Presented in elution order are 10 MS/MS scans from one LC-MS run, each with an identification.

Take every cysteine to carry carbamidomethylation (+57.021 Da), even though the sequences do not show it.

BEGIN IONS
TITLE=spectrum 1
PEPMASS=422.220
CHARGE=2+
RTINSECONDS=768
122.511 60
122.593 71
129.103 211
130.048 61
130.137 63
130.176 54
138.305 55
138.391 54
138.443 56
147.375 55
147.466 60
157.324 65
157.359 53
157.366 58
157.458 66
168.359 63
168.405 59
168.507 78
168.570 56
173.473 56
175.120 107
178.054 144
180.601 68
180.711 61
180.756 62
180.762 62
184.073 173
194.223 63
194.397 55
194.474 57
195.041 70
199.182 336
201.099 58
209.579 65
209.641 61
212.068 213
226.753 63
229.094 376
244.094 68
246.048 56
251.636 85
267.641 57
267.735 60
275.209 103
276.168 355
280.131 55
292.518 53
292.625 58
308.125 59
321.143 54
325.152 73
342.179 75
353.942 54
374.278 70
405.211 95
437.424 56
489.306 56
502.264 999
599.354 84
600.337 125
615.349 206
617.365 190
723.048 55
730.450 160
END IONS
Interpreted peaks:
175.120  y1
201.099  a2
212.068  b2-NH3
229.094  b2
251.636  y4(2+)
276.168  y2
325.152  b3-NH3
342.179  b3
405.211  y3
502.264  y4
615.349  y5
Assignment: NNLPETR, probability 98%

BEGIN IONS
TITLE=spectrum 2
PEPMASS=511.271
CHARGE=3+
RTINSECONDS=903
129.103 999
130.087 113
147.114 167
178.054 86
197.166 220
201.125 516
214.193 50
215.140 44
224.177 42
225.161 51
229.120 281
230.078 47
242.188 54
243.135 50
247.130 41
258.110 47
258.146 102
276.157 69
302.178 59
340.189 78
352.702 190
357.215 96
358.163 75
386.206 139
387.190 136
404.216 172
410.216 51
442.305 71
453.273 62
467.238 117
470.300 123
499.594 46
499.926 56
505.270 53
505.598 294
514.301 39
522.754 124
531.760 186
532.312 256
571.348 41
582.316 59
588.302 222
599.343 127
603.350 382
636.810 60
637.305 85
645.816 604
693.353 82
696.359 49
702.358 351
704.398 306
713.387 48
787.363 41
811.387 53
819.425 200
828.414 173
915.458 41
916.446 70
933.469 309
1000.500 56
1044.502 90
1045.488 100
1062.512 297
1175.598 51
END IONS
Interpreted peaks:
129.103  y1-H2O
130.087  y1-NH3
147.114  y1
201.125  internal-ID-CO
214.193  a2
215.140  internal-IE-CO
224.177  b2-H2O
225.161  b2-NH3
229.120  internal-ID
230.078  internal-ND
242.188  b2
243.135  internal-IE
258.110  internal-QE
258.146  y2-H2O
276.157  y2
302.178  y5(2+)
340.189  b3-NH3
352.702  y6(2+)
357.215  b3
358.163  internal-DIE
386.206  y3-H2O
387.190  y3-NH3
404.216  y3
410.216  y7(2+)
442.305  a4
453.273  b4-NH3
467.238  y8(2+)
470.300  b4
505.270  precursor-H2O(3+)
505.598  precursor-NH3(3+)
514.301  y4-H2O
522.754  y9-H2O(2+)
531.760  y9(2+)
532.312  y4
571.348  a5
582.316  b5-NH3
588.302  y10(2+)
599.343  b5
603.350  y5
636.810  y11-H2O(2+)
637.305  y11-NH3(2+)
645.816  y11(2+)
693.353  b12(2+)
696.359  b6-NH3
702.358  y12(2+)
704.398  y6
713.387  b6
811.387  b7-NH3
819.425  y7
828.414  b7
915.458  y8-H2O
916.446  y8-NH3
933.469  y8
1000.500  b9
1044.502  y9-H2O
1045.488  y9-NH3
1062.512  y9
1175.598  y10
Assignment: KIDIENDTAKQEK, probability 99%

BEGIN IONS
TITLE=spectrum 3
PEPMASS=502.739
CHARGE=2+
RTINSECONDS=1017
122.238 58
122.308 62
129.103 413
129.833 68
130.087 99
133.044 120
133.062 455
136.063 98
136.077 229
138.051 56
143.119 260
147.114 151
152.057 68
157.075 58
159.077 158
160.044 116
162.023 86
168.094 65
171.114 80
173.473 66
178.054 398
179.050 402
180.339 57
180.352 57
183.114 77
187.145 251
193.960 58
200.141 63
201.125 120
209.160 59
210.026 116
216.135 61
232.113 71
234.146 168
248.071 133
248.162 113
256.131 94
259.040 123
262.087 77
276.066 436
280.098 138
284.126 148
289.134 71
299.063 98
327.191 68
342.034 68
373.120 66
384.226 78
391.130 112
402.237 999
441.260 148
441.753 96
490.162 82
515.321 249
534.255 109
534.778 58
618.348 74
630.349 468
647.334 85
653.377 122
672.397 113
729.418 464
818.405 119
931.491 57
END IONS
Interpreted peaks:
129.103  y1-H2O
130.087  y1-NH3
133.044  immonium C(cam)
147.114  y1
216.135  y2-H2O
234.146  y2
248.071  a2
256.131  internal-PAS
276.066  b2
384.226  y4-H2O
402.237  y4
490.162  b4
515.321  y5
630.349  y6
729.418  y7
Assignment: DCVDIPASK, probability 99%

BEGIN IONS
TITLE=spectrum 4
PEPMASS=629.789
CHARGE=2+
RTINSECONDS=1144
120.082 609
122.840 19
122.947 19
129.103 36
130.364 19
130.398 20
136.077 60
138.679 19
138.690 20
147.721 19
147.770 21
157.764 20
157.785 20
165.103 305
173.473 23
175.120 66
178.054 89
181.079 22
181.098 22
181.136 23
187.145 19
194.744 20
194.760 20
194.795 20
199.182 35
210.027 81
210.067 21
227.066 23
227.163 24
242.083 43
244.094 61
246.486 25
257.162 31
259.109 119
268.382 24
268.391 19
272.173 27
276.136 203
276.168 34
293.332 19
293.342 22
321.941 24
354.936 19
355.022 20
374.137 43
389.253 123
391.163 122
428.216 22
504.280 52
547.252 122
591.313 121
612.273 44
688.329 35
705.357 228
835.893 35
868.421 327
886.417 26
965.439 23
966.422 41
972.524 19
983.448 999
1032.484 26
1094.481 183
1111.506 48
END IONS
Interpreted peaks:
120.082  immonium F
136.077  immonium Y
175.120  y1
244.094  internal-QD
259.109  b2-NH3
276.136  b2
276.168  y2
374.137  b3-NH3
389.253  y3
391.163  b3
504.280  y4
547.252  y9-H2O(2+)
591.313  y5
688.329  y6-NH3
705.357  y6
868.421  y7
965.439  y8-H2O
966.422  y8-NH3
983.448  y8
1094.481  y9-NH3
1111.506  y9
Assignment: FQDYNSDLTR, probability 99%

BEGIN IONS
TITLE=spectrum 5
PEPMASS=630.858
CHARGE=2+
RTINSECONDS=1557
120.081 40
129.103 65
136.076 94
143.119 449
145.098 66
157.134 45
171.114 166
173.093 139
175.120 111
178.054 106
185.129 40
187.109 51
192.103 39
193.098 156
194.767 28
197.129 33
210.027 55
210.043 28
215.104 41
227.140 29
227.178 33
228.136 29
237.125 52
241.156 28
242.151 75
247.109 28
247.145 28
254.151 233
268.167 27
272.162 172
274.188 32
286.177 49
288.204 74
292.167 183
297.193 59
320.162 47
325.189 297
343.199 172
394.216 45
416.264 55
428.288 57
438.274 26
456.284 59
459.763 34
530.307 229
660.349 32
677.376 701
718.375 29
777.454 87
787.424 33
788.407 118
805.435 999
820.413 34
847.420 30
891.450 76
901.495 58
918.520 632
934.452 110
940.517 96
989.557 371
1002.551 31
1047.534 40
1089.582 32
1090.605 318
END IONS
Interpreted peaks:
120.081  immonium F
143.119  a2
145.098  internal-TA-CO
157.134  internal-AL-CO
171.114  b2
173.093  internal-TA
175.120  y1
185.129  internal-AL
242.151  internal-LQ
254.151  b3-H2O
268.167  internal-ITA-H2O
272.162  b3
286.177  internal-ITA
288.204  y2
325.189  b4-H2O
343.199  b4
416.264  y3
428.288  a5
438.274  b5-H2O
456.284  b5
459.763  y7(2+)
530.307  y4
660.349  y5-NH3
677.376  y5
788.407  y6-NH3
805.435  y6
901.495  y7-NH3
918.520  y7
989.557  y8
1090.605  y9
Assignment: GITALQFNQLR, probability 99%

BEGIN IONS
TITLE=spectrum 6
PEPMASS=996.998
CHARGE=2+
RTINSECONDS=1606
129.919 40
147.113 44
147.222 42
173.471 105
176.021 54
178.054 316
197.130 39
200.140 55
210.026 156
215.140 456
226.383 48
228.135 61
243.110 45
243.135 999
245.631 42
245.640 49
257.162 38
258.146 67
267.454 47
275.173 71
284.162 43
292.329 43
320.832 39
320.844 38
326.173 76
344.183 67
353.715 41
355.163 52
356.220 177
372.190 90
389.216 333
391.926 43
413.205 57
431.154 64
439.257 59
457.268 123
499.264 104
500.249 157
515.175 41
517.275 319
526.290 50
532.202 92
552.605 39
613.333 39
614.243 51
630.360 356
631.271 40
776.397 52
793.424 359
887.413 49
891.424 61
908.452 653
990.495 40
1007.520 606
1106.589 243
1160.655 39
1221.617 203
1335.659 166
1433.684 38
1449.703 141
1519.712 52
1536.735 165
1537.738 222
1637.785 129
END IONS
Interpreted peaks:
147.113  y1
215.140  a2
243.110  internal-QN
243.135  b2
257.162  y2-H2O
258.146  y2-NH3
275.173  y2
326.173  internal-EIT-H2O
344.183  internal-EIT
356.220  b3
372.190  y3-NH3
389.216  y3
431.154  internal-SNND
439.257  b4-H2O
457.268  b4
499.264  y4-H2O
500.249  y4-NH3
517.275  y4
526.290  b5-H2O
613.333  y5-NH3
630.360  y5
776.397  y6-NH3
793.424  y6
887.413  b8
891.424  y7-NH3
908.452  y7
990.495  y8-NH3
1007.520  y8
1106.589  y9
1221.617  y10
1335.659  y11
1449.703  y12
1519.712  y13-NH3
1536.735  y13
1537.738  y13 13C
1637.785  y14
Assignment: IEITSNNDVVDYLQNQK, probability 99%

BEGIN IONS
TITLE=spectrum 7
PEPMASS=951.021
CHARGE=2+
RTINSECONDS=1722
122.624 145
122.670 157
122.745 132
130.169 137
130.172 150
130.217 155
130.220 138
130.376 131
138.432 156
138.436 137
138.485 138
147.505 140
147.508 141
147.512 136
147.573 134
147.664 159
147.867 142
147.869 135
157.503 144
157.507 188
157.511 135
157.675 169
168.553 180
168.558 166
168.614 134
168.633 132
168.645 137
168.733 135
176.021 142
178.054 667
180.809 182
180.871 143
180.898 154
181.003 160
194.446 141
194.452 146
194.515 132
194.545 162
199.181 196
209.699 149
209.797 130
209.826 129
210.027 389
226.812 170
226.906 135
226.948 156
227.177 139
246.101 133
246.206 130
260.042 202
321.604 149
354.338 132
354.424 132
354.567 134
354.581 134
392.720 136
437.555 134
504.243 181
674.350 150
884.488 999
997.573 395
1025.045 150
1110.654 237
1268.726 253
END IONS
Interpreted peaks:
199.181  a2
227.177  b2
504.243  y4
674.350  y6
884.488  y8
997.573  y9
1110.654  y10
1268.726  y12
Assignment: IIYNESAIIPLAVENNK, probability 90%

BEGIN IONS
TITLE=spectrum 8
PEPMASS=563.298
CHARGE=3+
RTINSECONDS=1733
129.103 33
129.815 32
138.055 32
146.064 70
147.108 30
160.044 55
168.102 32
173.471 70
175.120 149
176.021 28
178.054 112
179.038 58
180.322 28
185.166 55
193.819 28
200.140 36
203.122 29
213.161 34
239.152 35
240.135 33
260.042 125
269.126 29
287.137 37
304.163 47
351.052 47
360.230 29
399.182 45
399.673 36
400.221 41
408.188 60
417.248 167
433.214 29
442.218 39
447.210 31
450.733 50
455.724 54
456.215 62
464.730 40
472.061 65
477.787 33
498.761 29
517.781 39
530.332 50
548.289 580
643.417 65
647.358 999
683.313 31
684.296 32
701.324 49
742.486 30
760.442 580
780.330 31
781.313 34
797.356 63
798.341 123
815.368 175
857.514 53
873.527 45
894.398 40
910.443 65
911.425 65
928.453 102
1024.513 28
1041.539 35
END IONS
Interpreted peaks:
175.120  y1
185.166  internal-LV-CO
213.161  internal-LV
239.152  b2-H2O
240.135  b2-NH3
287.137  y2-NH3
304.163  y2
399.182  b8-H2O(2+)
399.673  b8-NH3(2+)
400.221  y3-NH3
408.188  b8(2+)
417.248  y3
455.724  b9-H2O(2+)
456.215  b9-NH3(2+)
464.730  b9(2+)
548.289  y4
647.358  y5
683.313  b7-H2O
684.296  b7-NH3
701.324  b7
760.442  y6
797.356  b8-H2O
798.341  b8-NH3
815.368  b8
873.527  y7
910.443  b9-H2O
911.425  b9-NH3
928.453  b9
1024.513  b10-NH3
1041.539  b10
Assignment: QKGNTGDNLLVMLER, probability 99%

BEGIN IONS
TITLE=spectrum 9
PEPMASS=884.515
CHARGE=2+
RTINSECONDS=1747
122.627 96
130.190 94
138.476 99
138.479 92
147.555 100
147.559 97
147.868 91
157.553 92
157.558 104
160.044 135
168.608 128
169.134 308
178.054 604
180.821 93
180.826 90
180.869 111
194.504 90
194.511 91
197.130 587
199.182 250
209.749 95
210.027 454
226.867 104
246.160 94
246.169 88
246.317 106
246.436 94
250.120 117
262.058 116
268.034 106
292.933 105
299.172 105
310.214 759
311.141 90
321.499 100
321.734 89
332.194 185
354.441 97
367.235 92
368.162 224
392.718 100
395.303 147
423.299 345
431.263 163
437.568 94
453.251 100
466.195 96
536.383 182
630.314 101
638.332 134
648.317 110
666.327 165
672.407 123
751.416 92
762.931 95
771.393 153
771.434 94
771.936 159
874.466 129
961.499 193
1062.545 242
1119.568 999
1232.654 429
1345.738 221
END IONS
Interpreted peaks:
199.182  a2
310.214  internal-IPV
332.194  y3
395.303  a4
423.299  b4
431.263  y4
536.383  b5
672.407  y6
771.434  y15(2+)
771.936  y15(2+) 13C
874.466  y8
961.499  y9
1062.545  y10
1119.568  y11
1232.654  y12
1345.738  y13
Assignment: LIPVLIGTSSDLQVGQK, probability 99%

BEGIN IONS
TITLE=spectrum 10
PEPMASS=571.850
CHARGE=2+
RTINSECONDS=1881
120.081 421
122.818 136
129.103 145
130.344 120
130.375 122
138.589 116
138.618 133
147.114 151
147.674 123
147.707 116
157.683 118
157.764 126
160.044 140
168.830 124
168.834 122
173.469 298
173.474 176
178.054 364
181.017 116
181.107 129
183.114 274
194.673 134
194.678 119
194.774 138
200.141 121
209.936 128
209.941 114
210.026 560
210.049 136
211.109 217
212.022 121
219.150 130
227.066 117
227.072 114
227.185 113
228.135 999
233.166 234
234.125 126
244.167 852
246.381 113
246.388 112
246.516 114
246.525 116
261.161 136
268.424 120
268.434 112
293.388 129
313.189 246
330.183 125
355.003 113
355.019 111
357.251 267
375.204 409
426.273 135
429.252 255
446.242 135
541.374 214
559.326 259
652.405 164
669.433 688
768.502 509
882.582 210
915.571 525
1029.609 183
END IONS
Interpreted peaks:
120.081  immonium F
129.103  y1-H2O
147.114  y1
200.141  a2
211.109  b2-NH3
228.135  b2
244.167  y2
313.189  internal-QAL
357.251  y3
375.204  b3
426.273  internal-QALL
446.242  internal-FVQA
541.374  y5
652.405  y6-NH3
669.433  y6
768.502  y7
915.571  y8
1029.609  y9
Assignment: LNFVQALLPK, probability 99%

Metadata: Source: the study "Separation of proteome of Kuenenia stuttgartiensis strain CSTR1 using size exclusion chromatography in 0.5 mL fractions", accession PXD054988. Sample origin: Candidatus Kuenenia stuttgartensis. Conditions of this sample: run type: fraction series; strain: CSTR1; material: cell extract; extract: size exclusion fraction F4 (0.5 mL); fraction: F4. The peptides result from digestion with trypsin. Fragmentation: HCD; instrument: Orbitrap Fusion.